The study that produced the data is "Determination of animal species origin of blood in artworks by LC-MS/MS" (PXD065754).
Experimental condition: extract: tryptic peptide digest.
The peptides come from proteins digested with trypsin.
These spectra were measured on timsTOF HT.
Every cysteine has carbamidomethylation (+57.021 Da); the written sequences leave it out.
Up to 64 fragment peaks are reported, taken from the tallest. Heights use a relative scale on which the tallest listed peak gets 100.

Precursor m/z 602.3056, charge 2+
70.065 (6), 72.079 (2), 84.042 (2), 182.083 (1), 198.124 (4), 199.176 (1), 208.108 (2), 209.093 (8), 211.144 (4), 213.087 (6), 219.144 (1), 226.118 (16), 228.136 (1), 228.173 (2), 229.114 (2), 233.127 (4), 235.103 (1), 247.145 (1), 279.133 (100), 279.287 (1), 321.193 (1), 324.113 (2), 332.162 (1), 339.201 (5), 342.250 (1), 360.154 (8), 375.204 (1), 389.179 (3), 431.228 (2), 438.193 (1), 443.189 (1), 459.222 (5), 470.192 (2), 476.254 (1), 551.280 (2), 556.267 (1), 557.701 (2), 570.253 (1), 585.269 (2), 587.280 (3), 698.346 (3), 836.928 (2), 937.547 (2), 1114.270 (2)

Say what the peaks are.
  182.08 y1 +Y
  279.13 y2 +P
  211.14 b2 +IP
  339.20 b3 +Q
  551.28 b5 +PD
  698.35 b6 +F
  389.18 y3-H2O
  321.19 b3-H2O
  198.12 int. PQ-CO
  213.09 int. PD
  226.12 int. PQ
  247.15 int. FV
  360.15 int. PDF
  375.20 int. FVQ
  438.19 int. PQPD
  459.22 int. PDFV
  585.27 int. PQPDF
  587.28 int. PDFVQ
  70.07 imm P
  72.08 imm V

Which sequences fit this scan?
IPQPDFVQPY
Est. probability: 99%

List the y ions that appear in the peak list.
y1 and y2.